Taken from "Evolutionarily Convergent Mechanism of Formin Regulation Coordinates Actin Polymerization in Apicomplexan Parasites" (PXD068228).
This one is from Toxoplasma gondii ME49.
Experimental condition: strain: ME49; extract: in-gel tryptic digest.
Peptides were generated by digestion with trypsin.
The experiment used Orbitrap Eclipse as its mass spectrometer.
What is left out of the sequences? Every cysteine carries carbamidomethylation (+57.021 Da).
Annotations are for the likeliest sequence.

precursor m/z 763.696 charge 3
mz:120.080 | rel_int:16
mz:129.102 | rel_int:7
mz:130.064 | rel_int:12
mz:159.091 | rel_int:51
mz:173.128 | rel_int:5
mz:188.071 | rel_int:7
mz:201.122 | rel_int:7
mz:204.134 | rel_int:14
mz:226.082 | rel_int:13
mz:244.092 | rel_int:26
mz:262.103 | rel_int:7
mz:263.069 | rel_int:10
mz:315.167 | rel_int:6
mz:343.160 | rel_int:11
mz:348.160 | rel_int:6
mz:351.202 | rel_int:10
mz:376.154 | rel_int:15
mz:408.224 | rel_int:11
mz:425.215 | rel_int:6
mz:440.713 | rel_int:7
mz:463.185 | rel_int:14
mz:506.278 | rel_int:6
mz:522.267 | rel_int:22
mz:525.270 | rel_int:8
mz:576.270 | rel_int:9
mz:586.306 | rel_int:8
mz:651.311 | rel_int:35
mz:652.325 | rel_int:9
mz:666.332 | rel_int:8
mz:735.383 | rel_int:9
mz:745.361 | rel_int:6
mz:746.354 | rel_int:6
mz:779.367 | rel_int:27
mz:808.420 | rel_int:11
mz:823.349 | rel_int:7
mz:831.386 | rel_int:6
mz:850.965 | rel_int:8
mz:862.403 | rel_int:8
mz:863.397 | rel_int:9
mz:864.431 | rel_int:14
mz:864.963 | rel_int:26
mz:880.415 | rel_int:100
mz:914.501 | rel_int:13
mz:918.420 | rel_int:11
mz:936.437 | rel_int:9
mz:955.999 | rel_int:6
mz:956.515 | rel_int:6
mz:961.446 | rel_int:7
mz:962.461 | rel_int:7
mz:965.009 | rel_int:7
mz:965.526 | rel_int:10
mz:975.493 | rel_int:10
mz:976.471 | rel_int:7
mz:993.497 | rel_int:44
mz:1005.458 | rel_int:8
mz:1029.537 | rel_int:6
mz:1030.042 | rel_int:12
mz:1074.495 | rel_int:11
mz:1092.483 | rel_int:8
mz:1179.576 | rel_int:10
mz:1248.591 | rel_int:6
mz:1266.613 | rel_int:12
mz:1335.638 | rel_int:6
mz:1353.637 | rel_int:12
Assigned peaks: y2 +GK (204.134); y3 +F (351.202); y4 +G (408.224); y5 +N (522.267); y6 +E (651.311); y7 +Q (779.367); y8 +T (880.415); y8(2+) (440.713); y9 +L (993.497); y10 +W (1179.576); y11 +S (1266.613); y12 +S (1353.637); b3 +SSS (262.103); b8 (823.349); b9 +L (936.437); y1-H2O (129.102); y8-H2O (862.403); y8-NH3 (863.397); y9-H2O (975.493); y9-NH3 (976.471); y11-H2O (1248.591); y12-H2O (1335.638); b3-H2O (244.092); b4-H2O (343.160); b9-H2O (918.420); b10-H2O (1005.458); b11-H2O (1092.483); int. SI-CO (173.128); int. SI (201.122); int. M[Oxidation]D (263.069); int. SIM[Oxidation] (348.160); int. IM[Oxidation]D (376.154); int. SIM[Oxidation]D (463.185); imm F (120.080); imm W (159.091)
Plausible peptides:
* SSSVSIM[Oxidation]DLSSWLTQENGFGK | 99%
Mods: oxidation on M7
Molecular formula: C98H153N25O36S
Theoretical neutral mass: 2288.0631 Da
Bond coverage: 13 of 20
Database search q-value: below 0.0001
Source protein: Uncharacterized protein (TGME49_309600, A0A125YR84)
Observed mass: 2288.066 Da
Stretches of unproven order: V4-D8, G20-K21